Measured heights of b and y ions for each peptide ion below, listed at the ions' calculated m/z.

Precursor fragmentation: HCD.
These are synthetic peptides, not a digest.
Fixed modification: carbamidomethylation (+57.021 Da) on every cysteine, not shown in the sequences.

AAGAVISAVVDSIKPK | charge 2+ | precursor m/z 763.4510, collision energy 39
143.0815 (I=145) (b2)
147.1128 (I=58) (y1)
200.1030 (I=855) (b3)
244.1656 (I=340) (y2)
271.1401 (I=999) (b4)
370.2085 (I=329) (b5)
372.2605 (I=334) (y3)
483.2926 (I=27) (b6)
485.3446 (I=42) (y4)
522.3084 (I=12) (y10(2+))
570.3246 (I=15) (b7)
572.3766 (I=151) (y5)
578.8505 (I=9) (y11(2+))
641.3617 (I=23) (b8)
687.4036 (I=90) (y6)
740.4301 (I=9) (b9)
786.4720 (I=117) (y7)
885.5404 (I=94) (y8)
956.5775 (I=83) (y9)
1043.6095 (I=253) (y10)
1156.6936 (I=172) (y11)
1255.7620 (I=47) (y12)
1383.8206 (I=11) (y14)

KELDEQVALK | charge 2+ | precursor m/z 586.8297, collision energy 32
147.1128 (I=529) (y1)
258.1448 (I=131) (b2)
260.1969 (I=378) (y2)
331.2340 (I=404) (y3)
371.2289 (I=111) (b3)
372.1821 (I=93) (b6(2+))
421.7163 (I=48) (b7(2+))
430.3024 (I=177) (y4)
457.2349 (I=30) (b8(2+))
486.2558 (I=84) (b4)
558.3610 (I=104) (y5)
687.4036 (I=295) (y6)
743.3570 (I=300) (b6)
802.4305 (I=424) (y7)
842.4254 (I=261) (b7)
913.4625 (I=420) (b8)
915.5146 (I=999) (y8)
1026.5466 (I=278) (b9)
1044.5571 (I=858) (y9)

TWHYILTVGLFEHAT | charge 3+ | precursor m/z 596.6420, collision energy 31
120.0655 (I=33) (y1)
191.1026 (I=15) (y2)
288.1343 (I=41) (b2)
302.6399 (I=77) (y5(2+))
328.1616 (I=504) (y3)
351.1739 (I=30) (b5(2+))
359.1819 (I=57) (y6(2+))
387.6927 (I=52) (y7(2+))
407.7159 (I=22) (b6(2+))
425.1932 (I=363) (b3)
437.2269 (I=41) (y8(2+))
457.2041 (I=259) (y4)
458.2398 (I=50) (b7(2+))
536.2847 (I=31) (b9(2+))
588.2565 (I=500) (b4)
604.2725 (I=672) (y5)
701.3406 (I=470) (b5)
717.3566 (I=195) (y6)
750.8959 (I=9) (y13(2+))
774.3781 (I=999) (y7)
814.4246 (I=297) (b6)
873.4465 (I=191) (y8)
915.4723 (I=245) (b7)
974.4942 (I=80) (y9)
1014.5407 (I=21) (b8)
1071.5621 (I=142) (b9)

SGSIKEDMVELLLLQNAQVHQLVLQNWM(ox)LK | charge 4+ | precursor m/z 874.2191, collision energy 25
147.1128 (I=28) (y1)
232.0928 (I=12) (b3)
345.1768 (I=27) (b4)
407.2323 (I=31) (y3)
473.2718 (I=22) (b5)
474.2288 (I=68) (b9(2+))
474.7522 (I=31) (y7(2+))
538.7501 (I=618) (b10(2+))
593.3116 (I=65) (y4)
595.2921 (I=999) (b11(2+))
602.3144 (I=30) (b6)
651.8341 (I=690) (b12(2+))
693.7104 (I=43) (y17(3+))
707.3545 (I=109) (y5)
708.3762 (I=241) (b13(2+))
713.3872 (I=80) (y11(2+))
717.3414 (I=29) (b7)
731.4052 (I=26) (y18(3+))
762.9214 (I=37) (y12(2+))
764.9182 (I=28) (b14(2+))
769.0999 (I=20) (y19(3+))
816.4370 (I=46) (b22(3+))
826.9507 (I=67) (y13(2+))
835.4131 (I=122) (y6)
848.3818 (I=147) (b8)
862.4692 (I=212) (y14(2+))
919.4907 (I=459) (y15(2+))
921.4875 (I=77) (b17(2+))
947.4503 (I=182) (b9)
948.4971 (I=222) (y7)
983.5200 (I=568) (y16(2+))
985.5168 (I=48) (b18(2+))
1035.0510 (I=24) (b19(2+))
1040.0620 (I=787) (y17(2+))
1047.5656 (I=139) (y8)
1076.4928 (I=690) (b10)
1096.6041 (I=566) (y18(2+))
1103.5804 (I=31) (b20(2+))
1153.1461 (I=162) (y19(2+))
1160.6497 (I=70) (y9)
1189.5769 (I=415) (b11)
1224.1517 (I=34) (b22(2+))
1274.2095 (I=34) (y21(2+))
1288.7083 (I=37) (y10)
1302.6610 (I=169) (b12)
1415.7450 (I=61) (b13)
1425.7671 (I=70) (y11)
1528.8291 (I=45) (b14)

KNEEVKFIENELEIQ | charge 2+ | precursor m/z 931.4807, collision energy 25
147.0764 (I=187) (y1)
260.1605 (I=304) (y2)
372.1878 (I=33) (b3)
389.2031 (I=53) (y3)
501.2303 (I=54) (b4)
502.2871 (I=37) (y4)
600.2988 (I=199) (b5)
631.3297 (I=14) (y5)
680.8408 (I=75) (b11(2+))
728.3937 (I=165) (b6)
737.3828 (I=194) (b12(2+))
745.3727 (I=80) (y6)
801.9041 (I=999) (b13(2+))
858.4462 (I=970) (b14(2+))
867.4332 (I=17) (y14(2+))
874.4153 (I=48) (y7)
875.4622 (I=109) (b7)
987.4993 (I=23) (y8)
988.5462 (I=154) (b8)
1117.5887 (I=110) (b9)
1134.5677 (I=22) (y9)
1231.6317 (I=34) (b10)
1262.6627 (I=39) (y10)
1360.6743 (I=34) (b11)
1473.7584 (I=52) (b12)
1602.8010 (I=46) (b13)

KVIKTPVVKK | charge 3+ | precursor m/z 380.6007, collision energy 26
147.1128 (I=211) (y1)
228.1707 (I=219) (b2)
275.2078 (I=164) (y2)
285.7023 (I=938) (y5(2+))
334.2287 (I=34) (b6(2+))
336.2262 (I=147) (y6(2+))
341.2547 (I=192) (b3)
374.2762 (I=357) (y3)
383.7629 (I=34) (b7(2+))
400.2737 (I=128) (y7(2+))
456.8157 (I=190) (y8(2+))
469.3497 (I=351) (b4)
473.3446 (I=249) (y4)
497.3446 (I=174) (b9(2+))
506.3499 (I=443) (y9(2+))
570.3973 (I=999) (y5)
671.4450 (I=273) (y6)
766.5186 (I=44) (b7)
799.5400 (I=148) (y7)
865.5870 (I=51) (b8)

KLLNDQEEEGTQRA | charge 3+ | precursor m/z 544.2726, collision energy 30
238.1348 (I=44) (y4(2+))
242.1863 (I=81) (b2)
246.1561 (I=113) (y2)
266.6455 (I=30) (y5(2+))
292.6738 (I=31) (b5(2+))
331.1668 (I=23) (y6(2+))
355.2704 (I=221) (b3)
356.7030 (I=40) (b6(2+))
374.2146 (I=218) (y3)
395.6881 (I=13) (y7(2+))
421.2243 (I=69) (b7(2+))
460.2094 (I=6) (y8(2+))
469.3133 (I=58) (b4)
475.2623 (I=204) (y4)
485.7456 (I=39) (b8(2+))
524.2387 (I=9) (y9(2+))
532.2838 (I=999) (y5)
550.2669 (I=16) (b9(2+))
584.3402 (I=160) (b5)
629.3015 (I=4) (b11(2+))
638.7736 (I=5) (y11(2+))
661.3264 (I=586) (y6)
712.3988 (I=228) (b6)
771.3813 (I=8) (b13(2+))
790.3690 (I=246) (y7)
841.4414 (I=287) (b7)
919.4116 (I=65) (y8)
970.4840 (I=162) (b8)
1099.5266 (I=21) (b9)
1156.5481 (I=11) (b10)

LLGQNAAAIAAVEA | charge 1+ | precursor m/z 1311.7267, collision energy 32
227.1754 (I=258) (b2)
412.2554 (I=231) (b4)
526.2984 (I=95) (b5)
597.3355 (I=387) (b6)
668.3726 (I=559) (b7)
739.4097 (I=999) (b8)
852.4938 (I=223) (b9)
923.5309 (I=250) (b10)
994.5680 (I=178) (b11)

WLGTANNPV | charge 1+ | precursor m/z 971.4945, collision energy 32
215.1390 (I=999) (y2)
300.1707 (I=205) (b2)
329.1819 (I=168) (y3)
357.1921 (I=116) (b3)
443.2249 (I=44) (y4)
529.2769 (I=97) (b5)
615.3097 (I=62) (y6)
643.3198 (I=172) (b6)
672.3311 (I=95) (y7)
757.3628 (I=267) (b7)